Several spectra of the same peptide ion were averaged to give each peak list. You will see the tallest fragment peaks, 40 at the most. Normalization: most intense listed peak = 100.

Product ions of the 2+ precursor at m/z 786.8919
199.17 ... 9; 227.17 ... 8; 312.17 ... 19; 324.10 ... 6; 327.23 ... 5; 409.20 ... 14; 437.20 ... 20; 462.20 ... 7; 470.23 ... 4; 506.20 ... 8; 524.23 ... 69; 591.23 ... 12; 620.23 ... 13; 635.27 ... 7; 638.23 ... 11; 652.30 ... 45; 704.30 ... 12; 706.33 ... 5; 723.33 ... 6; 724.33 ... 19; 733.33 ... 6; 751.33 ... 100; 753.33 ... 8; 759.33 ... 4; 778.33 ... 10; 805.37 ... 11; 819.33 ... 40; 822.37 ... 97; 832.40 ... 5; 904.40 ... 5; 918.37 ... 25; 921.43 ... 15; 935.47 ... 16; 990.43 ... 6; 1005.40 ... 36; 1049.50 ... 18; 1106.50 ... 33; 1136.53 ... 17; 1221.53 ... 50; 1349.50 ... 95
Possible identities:
1) Q[Gln->pyro-Glu]PDLSNIAVQPDHR	0.99
Mods: cyclisation to pyroglutamate on Q1 | Elemental formula: C67H105N21O23 | Cleavages seen: 6 of 13 | Protein's organism: Rattus norvegicus | Order taken from the database: Q1-D3, S5-N6, A8-V9, Q10-D12, H13-R14
Peak labels: 312.17 is y2; 324.10 is b3; 409.20 is a4 or y3-H2O; 437.20 is b4; 506.20 is b5-H2O or y4-H2O; 524.23 is y4 or b5; 620.23 is b6-H2O; 635.27 is y5-NH3; 638.23 is b6; 652.30 is y5; 723.33 is a7; 751.33 is y6 or b7; 805.37 is b8-NH3 or y7-NH3; 822.37 is y7; 904.40 is b9-NH3; 918.37 is y8-NH3; 921.43 is b9; 935.47 is y8; 1049.50 is y9 or b10; 1136.53 is y10

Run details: Species sampled: Rattus norvegicus. Peptides were fragmented with CID. Fragment m/z values are accurate only to about 0.5.